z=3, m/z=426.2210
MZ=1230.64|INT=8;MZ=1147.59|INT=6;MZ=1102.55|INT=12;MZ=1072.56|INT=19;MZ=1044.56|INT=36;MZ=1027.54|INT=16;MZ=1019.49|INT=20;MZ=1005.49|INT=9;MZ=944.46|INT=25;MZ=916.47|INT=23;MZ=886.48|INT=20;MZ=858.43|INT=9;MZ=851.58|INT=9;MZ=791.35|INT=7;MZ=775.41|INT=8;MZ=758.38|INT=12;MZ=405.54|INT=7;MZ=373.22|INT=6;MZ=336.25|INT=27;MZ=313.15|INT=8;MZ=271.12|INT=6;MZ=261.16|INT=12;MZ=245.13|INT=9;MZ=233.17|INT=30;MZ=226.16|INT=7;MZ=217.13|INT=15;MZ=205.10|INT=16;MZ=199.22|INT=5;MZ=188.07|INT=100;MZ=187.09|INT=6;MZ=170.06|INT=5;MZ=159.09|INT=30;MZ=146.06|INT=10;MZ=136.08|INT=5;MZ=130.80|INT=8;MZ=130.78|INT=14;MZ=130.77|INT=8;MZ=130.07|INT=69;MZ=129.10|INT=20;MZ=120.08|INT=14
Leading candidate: KPFIDREWW
Assignment confidence: probable
Modified residues: none
Elemental formula: C63H85N15O14
Calculated mass: 1275.6400 Da
Share of listed intensity explained: 24%
Cleavages seen: 5 of 8
Neutral mass: 1275.641 Da
Residues the ladder does not order: K1-P2, D5-E7
Identified fragments:
MZ=1230.64|INT=8 = unassigned;MZ=1147.59|INT=6 = unassigned;MZ=1102.55|INT=12 = unassigned;MZ=1072.56|INT=19 = b8;MZ=1044.56|INT=36 = a8;MZ=1027.54|INT=16 = unassigned;MZ=1019.49|INT=20 = unassigned;MZ=1005.49|INT=9 = unassigned;MZ=944.46|INT=25 = unassigned;MZ=916.47|INT=23 = unassigned;MZ=886.48|INT=20 = b7;MZ=858.43|INT=9 = unassigned;MZ=851.58|INT=9 = unassigned;MZ=791.35|INT=7 = y5;MZ=775.41|INT=8 = unassigned;MZ=758.38|INT=12 = unassigned;MZ=405.54|INT=7 = unassigned;MZ=373.22|INT=6 = b3;MZ=336.25|INT=27 = unassigned;MZ=313.15|INT=8 = unassigned;MZ=271.12|INT=6 = unassigned;MZ=261.16|INT=12 = unassigned;MZ=245.13|INT=9 = unassigned;MZ=233.17|INT=30 = unassigned;MZ=226.16|INT=7 = b2;MZ=217.13|INT=15 = unassigned;MZ=205.10|INT=16 = y1;MZ=199.22|INT=5 = unassigned;MZ=188.07|INT=100 = unassigned;MZ=187.09|INT=6 = y1-H2O;MZ=170.06|INT=5 = unassigned;MZ=159.09|INT=30 = imm(W);MZ=146.06|INT=10 = unassigned;MZ=136.08|INT=5 = unassigned;MZ=130.80|INT=8 = unassigned;MZ=130.78|INT=14 = unassigned;MZ=130.77|INT=8 = unassigned;MZ=130.07|INT=69 = unassigned;MZ=129.10|INT=20 = unassigned;MZ=120.08|INT=14 = imm(F)

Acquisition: The origin of the sample is Homo sapiens. These are peptides measured without any protease digest. Instrument of acquisition: Q Exactive HF.